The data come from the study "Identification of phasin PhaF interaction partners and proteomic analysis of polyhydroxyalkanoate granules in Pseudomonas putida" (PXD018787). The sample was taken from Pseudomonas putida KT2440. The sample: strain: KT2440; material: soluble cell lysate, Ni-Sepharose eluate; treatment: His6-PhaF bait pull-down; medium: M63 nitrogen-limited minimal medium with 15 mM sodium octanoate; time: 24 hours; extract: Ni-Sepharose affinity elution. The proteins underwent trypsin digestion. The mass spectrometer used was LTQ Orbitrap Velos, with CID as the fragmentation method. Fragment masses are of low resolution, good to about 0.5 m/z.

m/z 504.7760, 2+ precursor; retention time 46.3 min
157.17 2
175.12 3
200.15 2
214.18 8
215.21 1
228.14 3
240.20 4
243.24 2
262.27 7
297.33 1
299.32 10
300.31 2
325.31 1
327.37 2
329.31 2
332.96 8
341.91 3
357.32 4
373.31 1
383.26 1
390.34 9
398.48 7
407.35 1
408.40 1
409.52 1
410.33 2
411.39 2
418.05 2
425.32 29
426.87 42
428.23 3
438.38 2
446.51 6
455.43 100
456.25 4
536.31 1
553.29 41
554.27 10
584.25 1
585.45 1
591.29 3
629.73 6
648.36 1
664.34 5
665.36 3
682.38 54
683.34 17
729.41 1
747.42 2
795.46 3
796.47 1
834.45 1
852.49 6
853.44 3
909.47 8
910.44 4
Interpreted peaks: y1 at 175.12 | b3 at 214.18 | y2 at 262.27 | a4 at 299.32 | y5-H2O 2+ at 332.96 | y5 2+ at 341.91 | y6 2+ at 398.48 | y3 at 425.32 | y7 2+ at 426.87 | a5 at 428.23 | y8 2+ at 455.43 | b5 at 456.25 | y4 at 553.29 | y4 13C at 554.27 | y5-H2O at 664.34 | y5 at 682.38 | y5 13C at 683.34 | y6 at 795.46 | y6 13C at 796.47 | y7 at 852.49 | y7 13C at 853.44 | y8 at 909.47 | y8 13C at 910.44
Proposed peptides:
1) VGGIEKYSR (0.99)
Precursor mass error: -2.5 ppm | Cleavages seen: 8 of 8 | Source protein: Polyhydroxyalkanoate granule-associated protein GA2 (PP_5007, Q88D21) | Location: 15-23 | Precursor neutral mass: 1007.537 Da | Termini: one end was not made by the enzyme